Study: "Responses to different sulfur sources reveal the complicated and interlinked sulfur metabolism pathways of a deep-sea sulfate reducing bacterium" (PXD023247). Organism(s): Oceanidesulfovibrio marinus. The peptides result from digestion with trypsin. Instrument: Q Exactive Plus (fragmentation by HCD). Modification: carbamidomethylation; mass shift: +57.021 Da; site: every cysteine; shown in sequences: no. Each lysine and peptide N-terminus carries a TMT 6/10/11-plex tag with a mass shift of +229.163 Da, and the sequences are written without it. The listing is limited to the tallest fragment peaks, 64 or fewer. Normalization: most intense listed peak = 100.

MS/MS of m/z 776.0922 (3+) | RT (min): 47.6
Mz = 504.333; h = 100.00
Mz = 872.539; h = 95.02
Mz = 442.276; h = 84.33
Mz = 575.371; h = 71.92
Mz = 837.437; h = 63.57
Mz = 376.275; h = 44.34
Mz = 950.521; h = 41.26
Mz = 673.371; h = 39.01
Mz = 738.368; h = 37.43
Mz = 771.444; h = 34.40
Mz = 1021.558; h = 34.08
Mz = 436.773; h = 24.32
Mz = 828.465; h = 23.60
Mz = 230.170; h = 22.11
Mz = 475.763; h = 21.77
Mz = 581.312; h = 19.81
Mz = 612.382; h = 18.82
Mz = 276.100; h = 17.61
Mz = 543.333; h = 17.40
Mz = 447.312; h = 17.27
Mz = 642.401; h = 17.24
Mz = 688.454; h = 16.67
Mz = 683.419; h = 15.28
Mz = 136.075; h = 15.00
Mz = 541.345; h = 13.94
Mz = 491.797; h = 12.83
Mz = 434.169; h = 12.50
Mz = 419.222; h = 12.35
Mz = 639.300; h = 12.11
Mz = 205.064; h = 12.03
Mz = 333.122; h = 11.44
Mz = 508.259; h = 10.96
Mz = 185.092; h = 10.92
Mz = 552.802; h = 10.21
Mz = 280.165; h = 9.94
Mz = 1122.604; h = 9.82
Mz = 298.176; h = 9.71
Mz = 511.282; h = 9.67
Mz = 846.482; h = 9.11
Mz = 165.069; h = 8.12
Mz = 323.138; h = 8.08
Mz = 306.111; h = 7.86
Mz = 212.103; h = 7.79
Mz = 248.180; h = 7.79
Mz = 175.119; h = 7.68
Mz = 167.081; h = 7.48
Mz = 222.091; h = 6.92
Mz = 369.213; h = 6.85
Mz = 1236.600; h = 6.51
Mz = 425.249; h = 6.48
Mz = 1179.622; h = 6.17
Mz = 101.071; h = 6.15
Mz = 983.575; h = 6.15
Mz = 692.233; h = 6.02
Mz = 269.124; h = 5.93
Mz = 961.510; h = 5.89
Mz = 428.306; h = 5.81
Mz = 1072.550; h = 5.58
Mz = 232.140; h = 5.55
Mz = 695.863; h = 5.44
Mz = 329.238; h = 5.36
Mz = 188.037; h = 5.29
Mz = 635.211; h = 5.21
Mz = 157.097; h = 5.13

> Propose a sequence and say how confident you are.
YDMVVLATGM[Oxidation]QPSLAGAK [99%]

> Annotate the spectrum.
504.333 is y(3) | 872.539 is y(7) | 575.371 is y(4) | 837.437 is b(5) | 376.275 is y(1) | 950.521 is b(6) | 738.368 is b(4) | 1021.558 is b(7) | 436.773 is y(7)++ | 230.170 is cleaved tag | 276.100 is int(M[Oxidation]Q) | 447.312 is y(2) | 688.454 is y(5) | 136.075 is imm(Y) | 491.797 is y(8)-H2O++ | 434.169 is int(TGM[Oxidation]Q) | 639.300 is b(3) | 205.064 is int(GM[Oxidation]) | 333.122 is int(GM[Oxidation]Q) | 508.259 is b(2) | 185.092 is int(PS) | 280.165 is int(PSL-H2O) | 1122.604 is b(8) | 298.176 is int(PSL) | 306.111 is int(TGM[Oxidation]) | 167.081 is int(PS-H2O) | 369.213 is int(PSLA) | 1179.622 is b(9) | 101.071 is imm(Q) | 983.575 is y(8)-NH3 | 157.097 is int(PS-CO)

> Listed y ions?
y1, y2, y3, y4, y5 and y7.

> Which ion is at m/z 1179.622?
The peak at m/z 1179.622 is the ion b(9), which here means the first 9 residues (YDMVVLATG), charge 1+.

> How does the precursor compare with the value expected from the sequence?
That is an error of +3.0 ppm, since the calculated m/z is 776.0899.